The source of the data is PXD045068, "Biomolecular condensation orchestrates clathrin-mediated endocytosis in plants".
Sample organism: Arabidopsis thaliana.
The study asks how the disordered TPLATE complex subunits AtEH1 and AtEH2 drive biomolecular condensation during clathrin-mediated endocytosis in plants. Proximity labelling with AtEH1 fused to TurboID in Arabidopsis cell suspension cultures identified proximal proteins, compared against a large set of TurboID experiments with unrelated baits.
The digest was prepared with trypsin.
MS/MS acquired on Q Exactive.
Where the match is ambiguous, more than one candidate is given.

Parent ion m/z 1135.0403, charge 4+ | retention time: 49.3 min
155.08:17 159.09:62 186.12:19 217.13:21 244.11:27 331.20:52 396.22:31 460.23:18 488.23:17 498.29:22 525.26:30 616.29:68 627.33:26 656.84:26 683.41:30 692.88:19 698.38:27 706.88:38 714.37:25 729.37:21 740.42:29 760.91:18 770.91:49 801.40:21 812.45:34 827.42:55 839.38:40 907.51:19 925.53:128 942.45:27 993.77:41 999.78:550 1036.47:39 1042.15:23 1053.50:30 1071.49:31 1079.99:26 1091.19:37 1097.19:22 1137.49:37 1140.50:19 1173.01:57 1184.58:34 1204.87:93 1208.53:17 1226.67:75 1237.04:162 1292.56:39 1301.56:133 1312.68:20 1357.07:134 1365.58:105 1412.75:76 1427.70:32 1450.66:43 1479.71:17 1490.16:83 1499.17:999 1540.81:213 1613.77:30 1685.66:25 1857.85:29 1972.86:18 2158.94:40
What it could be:
* GKPTSLVELPFGWQPGIQEGAADWDEDWDKLEDEGFTFVK (secure)
Modifications: none
Monoisotopic mass: 4536.1438 Da
Explained intensity: 87%
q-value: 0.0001
Residues the ladder does not order: G1-K2, P3-V7, P10-G12, G16-I17, E26-D27, G35-K40
Fragment assignments: 155.08 (int. PG); 159.09 (imm(W)); 186.12 (b2); 396.22 (int. QPGI); 488.23 (int. PFGW); 498.29 (int. PTSLV); 525.26 (int. PGIQE); 616.29 (int. PFGWQ); 627.33 (int. PTSLVE); 656.84 (y11++); 683.41 (b7); 698.38 (y6); 706.88 (b13++); 770.91 (b14++); 812.45 (b8); 827.42 (y7); 907.51 (b9-H2O); 925.53 (b9); 942.45 (y8); 999.78 (y26+++); 1071.49 (y9); 1079.99 (y17++); 1137.49 (y18++); 1173.01 (y19++); 1184.58 (y10); 1204.87 (y31+++); 1208.53 (y20++); 1226.67 (b12); 1237.04 (y21++); 1292.56 (y22-H2O++); 1301.56 (y22++); 1312.68 (y11); 1357.07 (y23-NH3++); 1365.58 (y23++); 1412.75 (b13); 1427.70 (y12); 1450.66 (y25++); 1490.16 (y26-H2O++); 1499.17 (y26++); 1540.81 (b14); 1613.77 (y13); 1857.85 (y15); 1972.86 (y16); 2158.94 (y17)